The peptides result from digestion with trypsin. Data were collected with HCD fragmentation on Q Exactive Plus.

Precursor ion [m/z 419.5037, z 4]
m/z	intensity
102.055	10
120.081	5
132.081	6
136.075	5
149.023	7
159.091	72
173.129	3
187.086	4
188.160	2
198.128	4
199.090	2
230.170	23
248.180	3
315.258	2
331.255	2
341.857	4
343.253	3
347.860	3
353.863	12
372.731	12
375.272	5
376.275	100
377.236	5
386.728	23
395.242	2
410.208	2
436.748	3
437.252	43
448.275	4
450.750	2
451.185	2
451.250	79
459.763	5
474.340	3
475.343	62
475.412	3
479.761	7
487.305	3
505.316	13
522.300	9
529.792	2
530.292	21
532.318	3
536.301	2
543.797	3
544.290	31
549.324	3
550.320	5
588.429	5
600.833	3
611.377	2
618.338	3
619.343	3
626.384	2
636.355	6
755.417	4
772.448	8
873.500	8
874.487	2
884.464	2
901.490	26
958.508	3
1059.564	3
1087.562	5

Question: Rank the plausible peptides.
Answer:
  [TMT6plex]-RVTGEEWLVK[TMT6plex] (99%)

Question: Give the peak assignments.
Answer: 376.275 y1 +K[TMT6plex], 475.343 y2 +V, 588.429 y3 +L, 772.448 b5, 386.728 b5++, 901.490 b6 +E, 451.250 b6++, 1087.562 b7 +W, 544.290 b7++, 600.833 b8++ +L, 536.301 y7-H2O++, 636.355 y9-H2O++, 626.384 b4-NH3, 755.417 b5-NH3, 884.464 b6-NH3, 873.500 a6, 102.055 imm(E), 159.091 imm(W), 230.170 whole tag

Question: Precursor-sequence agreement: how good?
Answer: The expected m/z is 419.5040, making the error -0.8 ppm.

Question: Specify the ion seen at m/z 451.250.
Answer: m/z 451.250 = b6++; the first 6 residues (RVTGEE), charge 2+.

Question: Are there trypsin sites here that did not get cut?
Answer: Missed cleavages: 1; C-terminal to R1.

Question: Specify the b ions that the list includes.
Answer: b5, b6, b7 and b8.